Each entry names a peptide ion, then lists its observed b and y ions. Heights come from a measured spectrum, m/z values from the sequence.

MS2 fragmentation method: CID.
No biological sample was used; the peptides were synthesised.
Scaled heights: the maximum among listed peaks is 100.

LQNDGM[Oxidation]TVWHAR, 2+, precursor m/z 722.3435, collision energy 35
569.294|100 [y4+]
973.467|52 [y8+]
601.772|45 [y10++]
383.215|41 [y3+]
1202.537|39 [y10+]
769.410|27 [y6+]
471.220|23 [b4+]
668.363|23 [y5+]
242.150|14 [b2+]
246.156|14 [y2+]
528.241|14 [b5+]
1088.494|14 [y9+]
487.237|11 [y8++]
1198.531|11 [b10+]
665.802|9 [y11++]
675.277|9 [b6+]
875.393|9 [b8+]
1269.568|9 [b11+]
1061.472|7 [b9+]
356.193|5 [b3+]
776.324|5 [b7+]
916.446|5 [y7+]
544.751|2 [y9++]

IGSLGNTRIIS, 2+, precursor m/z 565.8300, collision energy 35
513.309|100 [b10++]
456.767|75 [b9++]
912.526|47 [b9+]
760.431|37 [y7+]
799.442|13 [b8+]
703.410|12 [y6+]
295.187|10 [y5++]
400.225|10 [b8++]
480.777|10 [y9++]
488.319|10 [y4+]
542.293|10 [b6+]
589.367|10 [y5+]
219.134|8 [y2+]
258.145|8 [b3+]
428.250|8 [b5+]
509.288|8 [y10++]
873.515|7 [y8+]
371.229|5 [b4+]
1017.569|5 [y10+]
332.218|3 [y3+]
437.261|3 [y8++]
960.547|3 [y9+]

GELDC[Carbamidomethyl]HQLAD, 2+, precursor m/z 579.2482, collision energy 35
512.729|100 [b9++]
953.415|38 [b8+]
486.216|19 [y8++]
477.211|12 [b8++]
205.082|11 [y2+]
858.341|11 [y7+]
743.314|8 [y6+]
971.425|6 [y8+]
187.071|4 [b2+]
840.331|4 [b7+]
300.155|3 [b3+]
415.182|3 [b4+]
550.737|3 [y9++]
712.272|3 [b6+]
318.166|2 [y3+]
446.225|2 [y4+]
1024.452|2 [b9+]
420.669|1 [b7++]

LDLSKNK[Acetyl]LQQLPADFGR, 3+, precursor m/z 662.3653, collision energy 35
379.209|100 [y3+]
605.843|61 [b10++]
775.410|22 [y7+]
822.447|22 [y14++]
878.989|20 [y15++]
903.468|20 [y8+]
331.666|17 [y6++]
541.814|16 [b9++]
778.931|13 [y13++]
803.944|12 [b14++]
954.562|11 [b8+]
494.236|10 [y4+]
936.502|10 [y16++]
1082.620|10 [b9+]
1323.763|10 [b11+]
565.273|8 [y5+]
710.912|8 [b12++]
841.478|8 [b7+]
477.785|7 [b8++]
516.267|5 [y9++]
342.202|4 [b3+]
388.208|4 [y7++]
429.234|4 [b4+]
1031.527|4 [y9+]
572.809|3 [y10++]
714.883|3 [y12++]
1210.679|3 [b10+]
229.118|2 [b2+]
452.238|2 [y8++]
557.329|2 [b5+]
746.430|2 [b13++]
232.140|1 [y2+]
877.478|1 [b15++]
905.989|1 [b16++]

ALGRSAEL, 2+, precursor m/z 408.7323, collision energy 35
632.336|100 [y6+]
685.363|61 [b7+]
343.185|40 [b7++]
185.128|27 [b2+]
556.320|21 [b6+]
132.102|15 [y1+]
243.145|14 [b5++]
373.214|13 [y7++]
261.145|7 [y2+]
398.251|5 [b4+]
316.672|2 [y6++]
485.283|2 [b5+]
575.315|2 [y5+]
745.420|2 [y7+]
288.161|1 [y5++]

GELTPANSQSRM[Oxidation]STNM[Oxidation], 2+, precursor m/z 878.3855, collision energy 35
678.288|100 [y12++]
728.811|32 [y13++]
1355.568|25 [y12+]
795.862|24 [b15++]
1141.560|18 [b11+]
1073.435|13 [y9+]
858.344|12 [y7+]
785.353|9 [y14++]
280.096|8 [y2+]
898.427|8 [b9+]
569.293|6 [b6+]
381.144|5 [y3+]
401.203|5 [b4+]
770.368|5 [b8+]
771.312|5 [y6+]
1476.675|5 [b14+]
985.458|4 [b10+]
468.176|3 [y4+]
498.256|3 [b5+]
683.336|3 [b7+]
986.403|3 [y8+]
1187.478|3 [y10+]
1258.515|3 [y11+]
1456.615|3 [y13+]
1375.627|2 [b13+]
615.211|1 [y5+]
1288.595|1 [b12+]

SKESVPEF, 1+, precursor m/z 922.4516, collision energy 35
531.277|100 [b5+]
392.182|15 [y3+]
757.373|9 [b7+]
345.177|5 [b3+]
432.209|2 [b4+]
491.250|2 [y4+]
628.330|1 [b6+]
707.325|1 [y6+]

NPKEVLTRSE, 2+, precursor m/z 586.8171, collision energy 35
481.269|100 [y8++]
529.796|65 [y9++]
568.309|65 [b5+]
833.436|49 [y7+]
469.775|29 [b8++]
704.394|28 [y6+]
492.241|27 [y4+]
513.291|23 [b9++]
605.325|21 [y5+]
469.241|15 [b4+]
681.393|8 [b6+]
340.198|7 [b3+]
391.194|7 [y3+]
961.531|6 [y8+]
417.222|4 [y7++]
782.441|4 [b7+]
212.103|2 [b2+]
352.701|2 [y6++]
391.724|2 [b7++]
938.542|2 [b8+]
235.092|1 [y2+]

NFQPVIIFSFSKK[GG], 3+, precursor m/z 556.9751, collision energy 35
704.885|100 [b12++]
710.383|34 [y5+]
640.374|32 [y10++]
704.403|27 [y11++]
476.283|25 [y3+]
429.229|23 [y6++]
623.351|23 [y4+]
699.382|21 [b6+]
812.466|20 [b7+]
390.177|17 [b3+]
262.119|15 [b2+]
857.452|13 [y6+]
261.156|8 [y1+]
355.695|7 [y5++]
389.251|7 [y2+]
485.771|6 [y7++]
542.313|5 [y8++]
586.298|5 [b5+]
777.938|5 [y12++]
312.179|3 [y4++]
487.230|3 [b4+]
970.536|2 [y7+]
591.848|1 [y9++]
959.535|1 [b8+]

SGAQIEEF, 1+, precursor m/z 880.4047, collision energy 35
715.326|100 [b7+]
586.283|30 [b6+]
457.241|22 [b5+]
537.255|8 [y4+]
665.314|7 [y5+]
344.156|5 [b4+]
736.351|3 [y6+]
793.373|1 [y7+]

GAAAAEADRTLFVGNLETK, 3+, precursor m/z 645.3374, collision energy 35
587.796|100 [b12++]
661.352|93 [y6+]
907.488|90 [y8+]
514.262|57 [b11++]
760.420|50 [y7+]
637.330|47 [b13++]
454.248|36 [y8++]
1027.517|28 [b11+]
832.436|24 [y15++]
457.720|18 [b10++]
914.433|18 [b10+]
894.450|17 [b18++]
779.405|16 [b16++]
843.926|15 [b17++]
604.330|13 [y5+]
796.918|13 [y14++]
1174.585|12 [b12+]
380.714|9 [y7++]
665.841|9 [b14++]
732.396|8 [y13++]
867.955|8 [y16++]
903.473|8 [y17++]
342.177|6 [b5+]
248.160|5 [y2+]
377.203|5 [y3+]
271.140|4 [b4+]
490.287|4 [y4+]
510.790|4 [y9++]
542.257|4 [b7+]
696.878|4 [y12++]
722.863|4 [b15++]
471.220|3 [b6+]
813.385|3 [b9+]
407.196|2 [b9++]
561.314|2 [y10++]
657.284|2 [b8+]
1020.572|2 [y9+]
1273.654|2 [b13+]

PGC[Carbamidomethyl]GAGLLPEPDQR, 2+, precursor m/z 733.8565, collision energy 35
741.353|100 [y6+]
303.178|78 [y2+]
854.437|69 [y7+]
1164.535|65 [b12+]
726.360|52 [b8+]
515.257|51 [y4+]
613.276|45 [b7+]
1024.542|34 [y9+]
952.456|32 [b10+]
443.171|16 [b5+]
967.521|12 [y8+]
1152.601|12 [y11+]
315.112|9 [b3+]
644.300|9 [y5+]
1095.579|6 [y10+]
1292.594|6 [b13+]
656.819|5 [y12++]
500.192|4 [b6+]
823.413|3 [b9+]
372.134|2 [b4+]
548.293|2 [y10++]
685.330|2 [y13++]